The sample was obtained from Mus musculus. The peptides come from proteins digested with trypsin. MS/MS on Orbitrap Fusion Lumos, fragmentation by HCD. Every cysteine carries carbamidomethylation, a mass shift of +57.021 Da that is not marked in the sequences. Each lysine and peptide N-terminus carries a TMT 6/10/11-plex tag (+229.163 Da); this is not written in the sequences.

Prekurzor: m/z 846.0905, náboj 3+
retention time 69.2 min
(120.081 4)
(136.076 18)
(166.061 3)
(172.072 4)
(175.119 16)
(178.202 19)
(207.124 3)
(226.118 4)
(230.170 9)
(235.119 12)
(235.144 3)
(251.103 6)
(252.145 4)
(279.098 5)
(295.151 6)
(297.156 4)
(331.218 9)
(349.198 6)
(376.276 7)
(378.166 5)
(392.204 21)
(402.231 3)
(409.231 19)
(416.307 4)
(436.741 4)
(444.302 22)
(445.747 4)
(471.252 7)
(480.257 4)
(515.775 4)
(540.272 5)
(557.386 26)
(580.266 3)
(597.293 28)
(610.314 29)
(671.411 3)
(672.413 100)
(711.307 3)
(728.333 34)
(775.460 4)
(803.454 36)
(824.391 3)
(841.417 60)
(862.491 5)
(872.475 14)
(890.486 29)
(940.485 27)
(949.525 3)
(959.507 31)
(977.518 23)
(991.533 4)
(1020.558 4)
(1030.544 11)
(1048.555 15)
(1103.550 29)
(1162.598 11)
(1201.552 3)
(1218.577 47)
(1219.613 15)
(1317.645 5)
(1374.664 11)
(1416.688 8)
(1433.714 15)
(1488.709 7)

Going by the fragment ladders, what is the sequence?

With m/z 846.0905 and charge 3+, the precursor has a neutral mass of 2535.250 Da.

y ions in order from the C-terminus, measured from water plus a proton (19.018):
y1 175.119: +156.101 = R
y3 409.231: +234.112 = possibly A + Y, or F + S, or H + P (order not shown)
y4 540.272: +131.041 = M
y5 597.293: +57.021 = G
y6 728.333: +131.040 = M
y7 841.417: +113.084 = L/I
y8 940.485: +99.068 = V
y9 1103.550: +163.065 = Y
y10 1218.577: +115.027 = D
y11 1317.645: +99.068 = V
y12 1374.664: +57.019 = G
y13 1488.709: +114.045 = N
The gap from the last y ion to the whole peptide (MH+) is 1047.55, which corresponds to a gap, left open

b-ion ladder, read starting at the N-terminus, from a single proton (1.007):
b1 331.218: +330.211 = T with the terminal +229.16
b2 444.302: +113.084 = L/I
b3 557.386: +113.084 = L/I
b4 672.413: +115.027 = D
b5 803.454: +131.041 = M
b6 890.486: +87.032 = S
b7 977.518: +87.032 = S
b8 1048.555: +71.037 = A
b9 1162.598: +114.043 = N
b10 1219.613: +57.015 = G
b12 1433.714: +214.101 = possibly D + V (order not shown)

Result: TLLDMSSANGVDYVLMGM[234.112]R, incomplete where a mass is shown. Read L as L or I.

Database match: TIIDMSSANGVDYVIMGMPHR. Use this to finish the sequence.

PH accounts for the 234.112 gap (calc. 234.112).
Total: 2535.249 Da calculated, 2535.250 Da from the precursor.

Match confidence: firm, 99%
Ion assignments: 136.076 [immonium Y] | 172.072 [internal NG] | 175.119 [y1] | 207.124 [internal PH-CO] | 230.170 [cleaved tag] | 235.119 [internal PH] | 251.103 [internal DY-CO] | 279.098 [internal DY] | 295.151 [y2-NH3] | 331.218 [b1] | 378.166 [internal VDY] | 392.204 [y3-NH3] | 409.231 [y3] | 416.307 [a2] | 444.302 [b2] | 540.272 [y4] | 557.386 [b3] | 580.266 [y5-NH3] | 597.293 [y5] | 672.413 [b4] | 711.307 [y6-NH3] | 728.333 [y6] | 775.460 [a5] | 803.454 [b5] | 824.391 [y7-NH3] | 841.417 [y7] | 862.491 [a6] | 872.475 [b6-H2O] | 890.486 [b6] | 940.485 [y8] | 949.525 [a7] | 959.507 [b7-H2O] | 977.518 [b7] | 1020.558 [a8] | 1030.544 [b8-H2O] | 1048.555 [b8] | 1103.550 [y9] | 1162.598 [b9] | 1201.552 [y10-NH3] | 1218.577 [y10] | 1219.613 [b10] | 1317.645 [y11] | 1374.664 [y12] | 1416.688 [b12-NH3] | 1433.714 [b12] | 1488.709 [y13]